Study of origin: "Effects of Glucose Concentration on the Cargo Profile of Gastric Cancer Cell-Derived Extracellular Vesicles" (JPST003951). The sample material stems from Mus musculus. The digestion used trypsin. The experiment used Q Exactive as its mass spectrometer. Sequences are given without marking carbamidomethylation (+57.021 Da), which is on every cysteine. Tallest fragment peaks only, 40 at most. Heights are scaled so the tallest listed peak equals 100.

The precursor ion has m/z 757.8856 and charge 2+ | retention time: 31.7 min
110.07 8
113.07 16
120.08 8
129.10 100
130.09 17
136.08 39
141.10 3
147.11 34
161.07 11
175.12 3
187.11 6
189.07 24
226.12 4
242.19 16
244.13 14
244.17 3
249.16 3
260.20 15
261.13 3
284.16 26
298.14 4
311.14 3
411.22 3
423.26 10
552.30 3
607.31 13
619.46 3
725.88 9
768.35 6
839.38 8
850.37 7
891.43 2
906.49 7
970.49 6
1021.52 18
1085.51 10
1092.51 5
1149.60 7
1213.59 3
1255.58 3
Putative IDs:
#1 GMLKDSAM[Oxidation]LEYLK, probability 0.99
Modifications: oxidation on M8
Theoretical neutral mass: 1513.7520 Da
Precursor mass error: +3.0 ppm
Share of listed intensity explained: 76%
Cleavages seen: 9 of 12
Organism: Mus musculus
Precursor neutral mass: 1513.757 Da
Peaks accounted for: 129.10 is y1-H2O; 136.08 is imm(Y); 147.11 is y1; 189.07 is b2; 1021.52 is y9-CH4SO; 130.09 is y1-NH3; 242.19 is y2-H2O; 260.20 is y2; 244.13 is internal KD; 607.31 is y10++; 161.07 is a2; 423.26 is y3; 1085.51 is y9; 725.88 is precursor-CH4SO++; 850.37 is b8; 906.49 is y8-CH4SO; 970.49 is y8; 1092.51 is b10; 1213.59 is y10; 552.30 is y4; 261.13 is internal M[Oxidation]L; 1255.58 is b11